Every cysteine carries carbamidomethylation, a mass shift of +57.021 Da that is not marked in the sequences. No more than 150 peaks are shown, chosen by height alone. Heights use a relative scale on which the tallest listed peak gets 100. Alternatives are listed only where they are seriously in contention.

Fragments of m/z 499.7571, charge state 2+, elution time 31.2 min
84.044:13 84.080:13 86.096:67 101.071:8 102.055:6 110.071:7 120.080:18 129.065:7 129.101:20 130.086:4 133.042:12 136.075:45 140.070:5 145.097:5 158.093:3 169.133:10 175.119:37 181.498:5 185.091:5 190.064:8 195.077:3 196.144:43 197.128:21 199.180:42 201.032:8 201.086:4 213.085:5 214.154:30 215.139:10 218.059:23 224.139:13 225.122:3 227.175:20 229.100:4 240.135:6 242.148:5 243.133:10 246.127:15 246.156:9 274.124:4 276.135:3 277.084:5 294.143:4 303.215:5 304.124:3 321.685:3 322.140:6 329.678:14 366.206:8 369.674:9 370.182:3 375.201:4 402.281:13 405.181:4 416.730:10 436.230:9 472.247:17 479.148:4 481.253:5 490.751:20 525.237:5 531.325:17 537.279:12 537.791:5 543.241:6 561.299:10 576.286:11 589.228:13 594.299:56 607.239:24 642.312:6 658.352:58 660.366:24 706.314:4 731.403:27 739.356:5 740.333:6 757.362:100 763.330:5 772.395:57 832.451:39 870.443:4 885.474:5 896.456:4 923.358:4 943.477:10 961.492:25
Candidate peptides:
1) QIYGTFNR | secure
Share of listed intensity explained: 37%
Bond coverage: 6 of 7
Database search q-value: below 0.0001
Protein: Dynein heavy chain, cytoplasmic (TGME49_294550, S8FCG7)
Protein's organism: Toxoplasma gondii
Order not shown by the fragments: F6-N7
Marked peaks:
y1: 175.12
y3: 436.23
y4: 537.28
y5: 594.30
y6: 757.36
y7: 870.44
b2: 242.15
y1-NH3: 158.09
y5-H2O: 576.29
y6-H2O: 739.36
y6-NH3: 740.33
y6-H2O²⁺: 370.18
b2-H2O: 224.14
b2-NH3: 225.12
a1: 101.07
a2: 214.15
precursor-H2O²⁺: 490.75
int(YGT): 322.14
Imm-Q-NH3: 84.04
Imm-L/I: 86.10
Imm-F: 120.08
Imm-Y: 136.08
Probable co-eluting peptide: LINPSVEAR (2+, m/z 499.79): b2 227.18, y2 246.16, y3 375.20, y5 561.30, y6 658.35, y7 772.40, y8 885.47

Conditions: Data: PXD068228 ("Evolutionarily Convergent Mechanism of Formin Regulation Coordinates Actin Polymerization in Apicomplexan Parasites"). Origin (species): Toxoplasma gondii ME49. The sample: strain: ME49; extract: in-gel tryptic digest. Protease: trypsin. Which instrument? Orbitrap Eclipse.